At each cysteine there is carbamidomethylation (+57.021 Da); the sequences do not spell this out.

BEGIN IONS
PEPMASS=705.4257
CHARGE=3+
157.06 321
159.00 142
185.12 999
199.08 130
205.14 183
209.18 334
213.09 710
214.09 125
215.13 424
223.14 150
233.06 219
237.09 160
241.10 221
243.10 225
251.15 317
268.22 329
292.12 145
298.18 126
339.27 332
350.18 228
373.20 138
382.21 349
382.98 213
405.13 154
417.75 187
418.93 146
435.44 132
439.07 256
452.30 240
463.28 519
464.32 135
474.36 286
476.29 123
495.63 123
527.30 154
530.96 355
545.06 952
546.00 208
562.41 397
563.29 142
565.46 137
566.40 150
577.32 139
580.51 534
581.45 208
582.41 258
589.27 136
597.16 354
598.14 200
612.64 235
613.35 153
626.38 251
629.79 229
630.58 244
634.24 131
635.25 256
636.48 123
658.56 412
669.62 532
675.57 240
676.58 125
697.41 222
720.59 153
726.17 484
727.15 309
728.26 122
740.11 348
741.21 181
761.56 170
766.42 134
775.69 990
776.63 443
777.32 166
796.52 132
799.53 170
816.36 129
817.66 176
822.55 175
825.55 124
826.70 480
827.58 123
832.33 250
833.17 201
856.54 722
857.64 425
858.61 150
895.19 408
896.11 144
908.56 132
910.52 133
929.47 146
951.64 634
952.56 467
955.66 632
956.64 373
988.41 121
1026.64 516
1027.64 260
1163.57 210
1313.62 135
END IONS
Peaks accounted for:
268.22	y2 +LK(+8)
339.27	y3 +A
452.30	y4 +L
565.46	y5 +L
636.48	y6 +A
799.53	y7 +Y
856.54	y8 +G
955.66	y9 +V
1026.64	y10 +A
582.41	y11²⁺ +H
720.59	y13²⁺ +FE
826.70	y15²⁺ +VL
895.19	y16²⁺ +H
597.16	y16³⁺
213.09	b2 +VL
463.28	b4 +LH
562.41	b5 +V
675.57	b6 +L
822.55	b7 +F
476.29	b8²⁺ +E
545.06	b9²⁺ +H
580.51	b10²⁺ +A
629.79	b11²⁺ +V
658.56	b12²⁺ +G
740.11	b13²⁺ +Y
775.69	b14²⁺ +A
766.42	b14-H2O²⁺
185.12	a2
298.18	a3
951.64	y17²⁺ or b8
464.32	b4 iso1
563.29	b5 iso1
676.58	b6 iso1
857.64	y8 iso1
956.64	y9 iso1
1027.64	y10 iso1
Possible peptides:
- VLLHVLFEHAVGYALLALK(+8): very high
Modified residues: a heavy SILAC label on K19
Calculated mass: 2113.2543 Da
Bond coverage: 16 of 18
Protein's organism: Homo sapiens
Residues the ladder does not order: V1-L2, L18-K19

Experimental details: The sample was prepared from Homo sapiens. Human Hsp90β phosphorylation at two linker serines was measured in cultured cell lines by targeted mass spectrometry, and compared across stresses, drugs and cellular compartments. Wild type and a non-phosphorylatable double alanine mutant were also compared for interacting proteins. These spectra were measured on Orbitrap Fusion. Fragments were measured at unit resolution, so match them within 0.5 m/z.